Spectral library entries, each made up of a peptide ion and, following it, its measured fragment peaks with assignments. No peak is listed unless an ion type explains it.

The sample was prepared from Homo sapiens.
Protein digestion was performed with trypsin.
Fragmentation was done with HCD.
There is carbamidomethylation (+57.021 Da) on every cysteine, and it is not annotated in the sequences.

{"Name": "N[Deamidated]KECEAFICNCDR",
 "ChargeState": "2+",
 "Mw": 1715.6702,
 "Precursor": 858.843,
 "mz_values": [175.119, 226.119, 227.103, 244.129, 258.145, 272.070, 275.080, 290.080, 355.162, 373.172, 450.177, 547.192, 564.220, 707.228, 724.250, 837.336, 984.400, 1055.438, 1184.488, 1344.510, 1473.554],
 "intensity_values": [641, 779, 116, 637, 138, 234, 109, 171, 277, 380, 115, 205, 298, 188, 975, 676, 744, 999, 645, 824, 827],
 "assignment": ["y1", "b2-H2O", "b2-NH3", "b2", "int. KE", "int. EC-H2O", "int. CN", "int. EC", "b3-H2O", "b3", "y3", "y4-NH3", "y4", "y5-NH3", "y5", "y6", "y7", "y8", "y9", "y10", "y11"]}
Confidence: confident

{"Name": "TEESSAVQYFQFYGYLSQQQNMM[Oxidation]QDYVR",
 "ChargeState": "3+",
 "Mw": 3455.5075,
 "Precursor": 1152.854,
 "mz_values": [120.082, 136.077, 175.120, 201.125, 231.099, 257.125, 274.190, 276.136, 334.179, 360.143, 384.157, 437.254, 439.199, 497.244, 552.285, 587.239, 605.246, 655.786, 680.339, 686.300, 704.316, 719.815, 763.374, 814.358, 827.372, 832.373, 894.424, 958.415, 995.439, 996.443, 1008.460, 1072.465, 1084.988, 1183.498, 1200.532, 1328.566, 1456.630, 1526.660, 1543.680],
 "intensity_values": [142, 657, 795, 109, 442, 114, 483, 182, 96, 183, 101, 645, 459, 95, 641, 451, 185, 151, 644, 266, 456, 109, 370, 103, 664, 120, 114, 490, 170, 181, 365, 999, 102, 125, 755, 536, 288, 133, 654],
 "assignment": ["imm. F", "imm. Y", "y1", "int. LS", "b2", "int. QQ", "y2", "int. FQ", "int. GYL", "b3", "int. YGY", "y3", "int. QYF", "int. YGYL", "y4", "b6-H2O", "b6", "y10-H2O++", "y5", "b7-H2O", "b7", "y11-H2O++", "y6-CH4SO", "b8-H2O", "y6", "b8", "y7-CH4SO", "y7", "b9", "b9 iso1", "y8-CH4SO", "y8", "y17-H2O++", "y9-NH3", "y9", "y10", "y11", "y12-NH3", "y12"]}
Confidence: confident

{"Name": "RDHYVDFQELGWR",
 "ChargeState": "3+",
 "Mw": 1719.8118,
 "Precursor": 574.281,
 "mz_values": [110.072, 120.082, 136.077, 158.093, 159.093, 175.120, 205.102, 216.115, 235.109, 240.099, 244.109, 255.110, 258.110, 263.104, 272.137, 276.136, 286.634, 336.168, 344.175, 361.199, 378.169, 381.202, 385.705, 391.188, 392.169, 393.682, 401.195, 409.196, 418.222, 467.219, 514.281, 531.249, 531.308, 544.266, 572.261, 642.339, 643.336, 660.350, 671.330, 769.333, 771.384, 786.357, 788.410, 933.426, 935.478, 1033.484, 1050.506, 1061.485, 1149.579],
 "intensity_values": [41, 333, 704, 59, 97, 230, 49, 38, 126, 40, 86, 38, 50, 43, 282, 60, 198, 68, 53, 60, 36, 80, 46, 116, 62, 600, 52, 999, 409, 57, 58, 39, 542, 174, 455, 114, 171, 516, 190, 51, 234, 627, 235, 132, 196, 78, 231, 36, 37],
 "assignment": ["imm. H", "imm. F", "imm. Y", "y1-NH3", "imm. W", "y1", "b3++", "int. GW-CO", "int. DF-CO", "int. QE-H2O", "int. GW", "b2-NH3", "int. QE", "int. DF", "b2", "int. FQ", "b4++", "b5++", "y2-NH3", "y2", "int. YVD", "a3", "y6-H2O++", "b3-H2O", "b3-NH3", "b6++", "y3-NH3", "b3", "y3", "b7++", "y4-NH3", "b8++", "y4", "a4", "b4", "y5-H2O", "a5", "y5", "b5", "b6-NH3", "y6-NH3", "b6", "y6", "b7", "y7", "y8-NH3", "y8", "b8", "y9"]}
Confidence: confident

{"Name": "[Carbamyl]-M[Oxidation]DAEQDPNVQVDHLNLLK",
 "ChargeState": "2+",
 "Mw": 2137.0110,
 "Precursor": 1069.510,
 "mz_values": [147.112, 163.053, 191.048, 212.103, 244.092, 260.197, 306.074, 311.172, 313.112, 377.112, 426.196, 439.231, 444.175, 487.324, 506.159, 695.399, 737.468, 852.495, 951.563, 1079.618, 1292.732, 1372.746, 1389.779, 1390.788],
 "intensity_values": [197, 99, 824, 210, 182, 164, 999, 146, 130, 394, 105, 183, 124, 157, 157, 196, 396, 361, 185, 190, 126, 161, 874, 983],
 "assignment": ["y1", "a1", "b1", "int. PN", "int. QD", "y2", "b2", "int. PNV", "b3-CH4SO", "b3", "int. DPNV", "int. PNVQ", "int. DAEQ", "y4", "b4", "y12++", "y6", "y7", "y8", "y9", "y11", "y12-NH3", "y12", "y12 iso1"]}
Confidence: confident